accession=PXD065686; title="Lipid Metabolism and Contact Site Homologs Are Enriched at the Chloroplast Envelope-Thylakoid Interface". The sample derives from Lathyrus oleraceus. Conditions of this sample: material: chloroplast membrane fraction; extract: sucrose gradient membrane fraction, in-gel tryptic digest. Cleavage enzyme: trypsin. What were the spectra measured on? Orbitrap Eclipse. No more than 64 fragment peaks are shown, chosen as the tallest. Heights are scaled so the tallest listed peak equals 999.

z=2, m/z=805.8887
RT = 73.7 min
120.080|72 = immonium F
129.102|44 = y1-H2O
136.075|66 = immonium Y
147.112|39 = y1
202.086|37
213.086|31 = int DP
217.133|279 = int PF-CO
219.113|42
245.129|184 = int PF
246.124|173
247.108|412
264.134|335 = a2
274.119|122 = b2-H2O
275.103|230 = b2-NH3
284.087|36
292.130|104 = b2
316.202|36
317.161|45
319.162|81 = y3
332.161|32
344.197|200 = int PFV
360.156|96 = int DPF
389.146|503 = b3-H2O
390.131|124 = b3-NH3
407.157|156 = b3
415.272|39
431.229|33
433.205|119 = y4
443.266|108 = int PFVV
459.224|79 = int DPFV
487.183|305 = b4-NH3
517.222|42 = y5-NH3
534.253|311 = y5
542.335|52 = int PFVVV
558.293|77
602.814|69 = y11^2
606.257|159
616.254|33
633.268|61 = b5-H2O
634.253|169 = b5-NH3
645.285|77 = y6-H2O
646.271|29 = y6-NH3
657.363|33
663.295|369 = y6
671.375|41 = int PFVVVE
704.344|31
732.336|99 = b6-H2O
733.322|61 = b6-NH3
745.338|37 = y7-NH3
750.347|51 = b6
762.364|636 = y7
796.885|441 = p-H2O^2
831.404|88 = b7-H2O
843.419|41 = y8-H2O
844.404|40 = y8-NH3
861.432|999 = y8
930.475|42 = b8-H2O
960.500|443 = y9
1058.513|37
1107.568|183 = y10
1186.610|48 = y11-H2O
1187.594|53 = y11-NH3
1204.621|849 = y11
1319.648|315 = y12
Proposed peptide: QYDPFVVVETNGDK, 0.99
Mods: none | Calculated mass: 1609.7624 Da | Intensity explained: 88% | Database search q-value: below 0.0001 | Source protein: SOUL heme-binding family protein (KIW84_010657, A0A9D5BA31) | Location: 236-249 | Precursor neutral mass: 1609.763 Da